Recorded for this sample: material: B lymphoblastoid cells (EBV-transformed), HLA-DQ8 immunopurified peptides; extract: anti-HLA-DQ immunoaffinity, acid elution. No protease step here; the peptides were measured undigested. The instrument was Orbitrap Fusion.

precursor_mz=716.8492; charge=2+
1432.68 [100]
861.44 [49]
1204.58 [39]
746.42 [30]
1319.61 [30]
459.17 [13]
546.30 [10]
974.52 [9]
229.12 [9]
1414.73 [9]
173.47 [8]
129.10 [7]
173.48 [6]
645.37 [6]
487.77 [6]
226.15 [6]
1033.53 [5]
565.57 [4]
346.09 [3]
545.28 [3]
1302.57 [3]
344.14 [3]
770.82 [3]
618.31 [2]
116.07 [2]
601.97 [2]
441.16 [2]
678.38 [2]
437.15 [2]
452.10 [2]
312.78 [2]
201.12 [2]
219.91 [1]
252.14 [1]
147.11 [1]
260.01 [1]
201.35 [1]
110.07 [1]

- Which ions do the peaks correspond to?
  y1-H2O 129.10, y1 147.11, a2 201.12, b2 229.12, b3 344.14, int(DDD) 346.09, b4-H2O 441.16, b4 459.17, y8^2 487.77, y9^2 545.28, y4 546.30, y5 645.37, y6 746.42, y7 861.44, y8 974.52, y10 1204.58, y11-NH3 1302.57, y11 1319.61, parent 1432.68

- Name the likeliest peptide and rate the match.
  LDDDLDTVQRDK 99%

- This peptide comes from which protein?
  SID1 transmembrane family member 2 (SIDT2, Q8NBJ9), residues 817 to 828.

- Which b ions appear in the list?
  b2, b3 and b4.